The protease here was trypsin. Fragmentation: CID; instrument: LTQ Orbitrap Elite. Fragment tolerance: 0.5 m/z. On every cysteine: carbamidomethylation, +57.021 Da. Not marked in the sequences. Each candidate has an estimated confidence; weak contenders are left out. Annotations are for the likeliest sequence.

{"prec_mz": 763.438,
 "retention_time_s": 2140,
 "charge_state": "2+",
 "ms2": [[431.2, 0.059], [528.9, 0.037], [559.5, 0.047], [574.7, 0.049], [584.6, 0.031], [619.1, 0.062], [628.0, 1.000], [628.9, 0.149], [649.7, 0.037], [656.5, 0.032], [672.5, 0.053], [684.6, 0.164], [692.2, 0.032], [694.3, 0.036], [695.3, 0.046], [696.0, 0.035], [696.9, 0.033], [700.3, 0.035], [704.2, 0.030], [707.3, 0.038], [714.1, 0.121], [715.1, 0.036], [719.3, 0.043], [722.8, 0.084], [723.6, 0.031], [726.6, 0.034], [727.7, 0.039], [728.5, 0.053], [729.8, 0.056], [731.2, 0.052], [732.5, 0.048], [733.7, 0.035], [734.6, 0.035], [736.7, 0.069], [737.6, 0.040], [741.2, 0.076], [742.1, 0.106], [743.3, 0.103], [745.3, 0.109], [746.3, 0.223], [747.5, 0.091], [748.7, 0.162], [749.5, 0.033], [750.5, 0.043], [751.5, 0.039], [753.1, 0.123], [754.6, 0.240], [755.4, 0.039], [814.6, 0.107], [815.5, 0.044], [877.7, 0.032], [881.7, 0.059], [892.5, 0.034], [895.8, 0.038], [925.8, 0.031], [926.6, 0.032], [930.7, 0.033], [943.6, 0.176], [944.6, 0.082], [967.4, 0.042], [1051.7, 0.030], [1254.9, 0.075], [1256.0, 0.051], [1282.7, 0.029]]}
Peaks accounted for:
y4	431.2
y5	559.5
y12(2+)	628.0
y6	672.5
y13(2+)	684.6
y7-NH3	726.6
parent-H2O(2+)	754.6
y8	814.6
y8 isotope	815.5
y9-NH3	926.6
y9	943.6
y9 isotope	944.6
y12	1254.9
y12 isotope	1256.0
Shortlist: {"ASLPTIEAALKQGAR": 0.99}
Elemental formula: C66H116N20O21 | Theoretical neutral mass: 1524.8624 Da | Measured neutral mass: 1524.861 Da | Order taken from the database: A1-S2, P4-I6, Q12-R15